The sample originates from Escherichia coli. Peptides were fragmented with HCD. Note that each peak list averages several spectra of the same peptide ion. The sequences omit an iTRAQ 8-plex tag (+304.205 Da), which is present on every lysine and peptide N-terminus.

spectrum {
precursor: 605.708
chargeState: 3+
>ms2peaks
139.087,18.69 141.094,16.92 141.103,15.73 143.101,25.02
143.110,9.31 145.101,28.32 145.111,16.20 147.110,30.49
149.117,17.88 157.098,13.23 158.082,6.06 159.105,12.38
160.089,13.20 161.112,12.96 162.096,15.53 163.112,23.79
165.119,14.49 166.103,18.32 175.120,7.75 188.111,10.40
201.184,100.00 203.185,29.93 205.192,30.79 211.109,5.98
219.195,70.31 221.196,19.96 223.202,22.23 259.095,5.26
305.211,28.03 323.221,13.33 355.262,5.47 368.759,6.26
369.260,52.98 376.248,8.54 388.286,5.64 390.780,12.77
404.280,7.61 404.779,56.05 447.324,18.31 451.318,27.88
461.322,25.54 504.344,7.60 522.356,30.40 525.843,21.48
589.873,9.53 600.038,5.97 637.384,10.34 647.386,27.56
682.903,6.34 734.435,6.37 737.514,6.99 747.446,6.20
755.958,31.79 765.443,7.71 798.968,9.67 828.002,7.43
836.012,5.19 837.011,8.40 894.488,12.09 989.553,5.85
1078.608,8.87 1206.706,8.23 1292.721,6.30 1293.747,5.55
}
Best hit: KAIEQDAK (very high, 99%)
Modified residues: only the fixed ones | Calculated mass: 1814.1030 Da | Share of listed intensity explained: 31% | From protein: D-galactose/methyl-galactoside binding periplasmic protein MglB (mglB, P0AEE5) | Order taken from the database: none
Fragment annotation:
y1: 451.318
y2: 522.356
y3: 637.384
y4: 765.443
y5: 894.488
y7: 1078.608
b1: 737.514
b1 2+: 369.260
b2 2+: 404.779
b3 2+: 461.322
b4 2+: 525.843
b5 2+: 589.873
b6 2+: 647.386
b7 2+: 682.903
y2-H2O: 504.344
y6-H2O: 989.553
p-NH3 3+: 600.038
tag ion: 305.211